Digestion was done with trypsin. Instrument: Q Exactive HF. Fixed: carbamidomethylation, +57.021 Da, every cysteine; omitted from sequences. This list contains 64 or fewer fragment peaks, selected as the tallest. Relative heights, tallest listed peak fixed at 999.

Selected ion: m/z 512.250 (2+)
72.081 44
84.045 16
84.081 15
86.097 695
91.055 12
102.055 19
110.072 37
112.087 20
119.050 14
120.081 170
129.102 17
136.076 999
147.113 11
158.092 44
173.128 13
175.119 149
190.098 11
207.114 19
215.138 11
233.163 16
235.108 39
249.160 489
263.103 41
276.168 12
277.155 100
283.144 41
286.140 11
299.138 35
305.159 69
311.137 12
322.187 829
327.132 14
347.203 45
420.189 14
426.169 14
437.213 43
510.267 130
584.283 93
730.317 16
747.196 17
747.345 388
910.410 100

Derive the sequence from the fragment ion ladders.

Precursor neutral mass is 1022.485 Da (m/z 512.250, charge state 2+).

y fragments, read from the C-terminus, starting with one water and one proton (19.018):
y1 175.119: +156.101 = R
y2 322.187: +147.068 = F
y3 437.213: +115.026 = D
y4 584.283: +147.070 = F
y5 747.345: +163.062 = Y
y6 910.410: +163.065 = Y
From the last y ion up to MH+: 113.08 = L/I

The matched peptide is LYYFDFR, calculated mass 1022.486 Da. The mass differences alone cannot distinguish L from I.

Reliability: high, 99%
Labelled peaks: 175.119 is y1 | 322.187 is y2 | 437.213 is y3 | 584.283 is y4 | 747.345 is y5 | 910.410 is y6 | 277.155 is b2 | 158.092 is y1-NH3 | 305.159 is y2-NH3 | 420.189 is y3-NH3 | 730.317 is y5-NH3 | 249.160 is a2 | 235.108 is FD-CO internal | 263.103 is FD internal | 283.144 is YF-CO internal | 299.138 is YY-CO internal | 311.137 is YF internal | 327.132 is YY internal | 426.169 is YFD internal | 86.097 is immonium L/I | 112.087 is immonium R-NH3 | 120.081 is immonium F | 136.076 is immonium Y